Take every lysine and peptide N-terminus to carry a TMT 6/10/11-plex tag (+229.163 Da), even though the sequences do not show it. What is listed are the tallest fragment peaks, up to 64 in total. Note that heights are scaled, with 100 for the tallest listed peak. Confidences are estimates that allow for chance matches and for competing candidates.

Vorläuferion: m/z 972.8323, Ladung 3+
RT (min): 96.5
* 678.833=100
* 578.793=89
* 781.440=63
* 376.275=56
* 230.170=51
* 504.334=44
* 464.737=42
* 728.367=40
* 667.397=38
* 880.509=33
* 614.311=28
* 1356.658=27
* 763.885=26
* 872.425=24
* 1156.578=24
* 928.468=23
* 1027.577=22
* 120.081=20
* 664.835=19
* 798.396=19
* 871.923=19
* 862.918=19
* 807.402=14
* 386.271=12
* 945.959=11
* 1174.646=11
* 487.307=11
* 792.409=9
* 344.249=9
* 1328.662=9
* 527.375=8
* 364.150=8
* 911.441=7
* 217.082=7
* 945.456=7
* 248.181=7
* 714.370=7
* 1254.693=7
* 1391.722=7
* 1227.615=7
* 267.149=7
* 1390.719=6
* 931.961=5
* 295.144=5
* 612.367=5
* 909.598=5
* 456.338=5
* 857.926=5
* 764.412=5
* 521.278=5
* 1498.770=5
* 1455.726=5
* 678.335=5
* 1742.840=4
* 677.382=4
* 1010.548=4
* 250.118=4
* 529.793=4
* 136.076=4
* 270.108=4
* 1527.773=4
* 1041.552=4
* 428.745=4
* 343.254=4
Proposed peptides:
1. RPENSDIDAEVASEFFVNYQK - 0.99
PTMs: only the fixed ones | Precursor mass error: +1.5 ppm | Bond coverage: 17 of 20 | Protein match: Uncharacterized protein, isoform B (Dmel\CG7737, A0A0B4LET0) | Residues: 184-204 | Order not shown by the fragments: P2-E3, N4-D6
Annotated peaks:
  120.08 immonium F
  136.08 immonium Y
  217.08 SE internal
  230.17 intact tag
  267.15 FF-CO internal
  295.14 FF internal
  364.15 SEF internal
  376.28 y1
  386.27 b1
  464.74 b6++
  487.31 y2-NH3
  504.33 y2
  521.28 b7++
  578.79 b8++
  612.37 b3
  614.31 b9++
  667.40 y3
  678.83 b10++
  728.37 b11++
  763.89 b12++
  764.41 y4-NH3
  781.44 y4
  798.40 b13-H2O++
  807.40 b13++
  862.92 b14-H2O++
  871.92 b14++
  872.43 b14++ iso1
  880.51 y5
  911.44 b6-NH3
  928.47 b6
  945.46 b15++
  945.96 b15++ iso1
  1010.55 y6-NH3
  1027.58 y6
  1041.55 b7
  1156.58 b8
  1174.65 y7
  1227.62 b9
  1328.66 a10
  1356.66 b10
  1390.72 y9
  1391.72 y9 iso1
  1455.73 b11
  1742.84 b14

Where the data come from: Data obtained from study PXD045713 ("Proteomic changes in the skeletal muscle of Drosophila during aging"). Source organism: Drosophila melanogaster. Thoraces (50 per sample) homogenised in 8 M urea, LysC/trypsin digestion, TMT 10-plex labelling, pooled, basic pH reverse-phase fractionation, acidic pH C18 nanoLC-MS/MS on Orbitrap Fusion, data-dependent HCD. Recorded for this sample: run type: fraction series; strain: w1118; material: thorax (skeletal muscle), male; mixed conditions: age 1 week and 8 weeks; fraction: 12. The enzyme used for digestion was trypsin. Instrument and fragmentation method: Orbitrap Fusion, HCD.